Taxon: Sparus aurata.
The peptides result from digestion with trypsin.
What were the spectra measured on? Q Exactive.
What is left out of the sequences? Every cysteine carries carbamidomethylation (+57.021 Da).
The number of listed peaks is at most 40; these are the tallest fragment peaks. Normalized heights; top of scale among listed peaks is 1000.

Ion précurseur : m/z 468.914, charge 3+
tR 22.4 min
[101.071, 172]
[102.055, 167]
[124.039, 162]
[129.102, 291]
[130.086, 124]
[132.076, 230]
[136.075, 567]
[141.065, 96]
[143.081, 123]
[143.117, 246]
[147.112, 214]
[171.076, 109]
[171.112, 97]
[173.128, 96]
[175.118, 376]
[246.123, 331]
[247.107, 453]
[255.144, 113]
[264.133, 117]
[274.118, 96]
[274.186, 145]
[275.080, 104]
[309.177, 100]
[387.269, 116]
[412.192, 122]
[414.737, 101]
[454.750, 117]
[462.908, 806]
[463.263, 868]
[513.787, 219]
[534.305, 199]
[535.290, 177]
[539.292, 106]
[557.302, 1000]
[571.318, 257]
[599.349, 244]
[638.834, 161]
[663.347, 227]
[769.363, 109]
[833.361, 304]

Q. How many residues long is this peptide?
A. 12 residues.

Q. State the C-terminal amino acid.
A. Arginine (R)

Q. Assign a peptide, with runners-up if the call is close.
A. QYSTPTRPTTPR [99%]

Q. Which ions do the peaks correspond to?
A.
175.118: y_1
571.318: y_5
414.737: y_7^2
463.263: y_8^2
513.787: y_9^2
557.302: y_10^2
638.834: y_11^2
255.144: y_2-NH3
454.750: y_8-NH3^2
274.118: b_2-H2O
101.071: a_1
264.133: a_2
462.908: precursor-H2O^3
136.075: Imm-Y

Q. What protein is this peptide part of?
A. Pre-mRNA cleavage complex 2 protein Pcf11 (pcf11, A0A671UZM2), residues 627 to 638.

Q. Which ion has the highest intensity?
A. Peak m/z 557.302 -> y_10^2: the last 10 residues (STPTRPTTPR), charge 2+.

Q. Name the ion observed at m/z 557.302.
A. The peak at m/z 557.302 is assigned to y_10^2, which represents the last 10 residues (STPTRPTTPR), charge 2+.

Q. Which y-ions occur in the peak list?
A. y1, y5, y7, y8, y9, y10 and y11.